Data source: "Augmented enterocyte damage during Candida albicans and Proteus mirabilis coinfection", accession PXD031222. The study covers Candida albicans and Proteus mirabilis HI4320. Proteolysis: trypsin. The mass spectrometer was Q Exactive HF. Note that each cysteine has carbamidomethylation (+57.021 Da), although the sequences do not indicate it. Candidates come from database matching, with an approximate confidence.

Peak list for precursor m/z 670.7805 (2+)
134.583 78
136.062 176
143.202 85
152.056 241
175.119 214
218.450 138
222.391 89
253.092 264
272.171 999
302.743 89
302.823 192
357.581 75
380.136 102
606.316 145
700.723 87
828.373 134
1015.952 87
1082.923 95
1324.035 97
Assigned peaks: 175.119: y1 +R | 272.171: y2 +P | 828.373: y7 | 380.136: b3-H2O | 253.092: HD internal
Candidate: EMHDPSQEDPR
Conf.: 90%
Other contenders: -
Mods: none
Molecular formula: C53H81N17O22S
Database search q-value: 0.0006
From protein: Succinate--CoA ligase [ADP-forming] subunit beta (sucC, B4ESR1)
Position in protein: 231-241
Order not fixed by the main ion series: E1-D4, P5-D9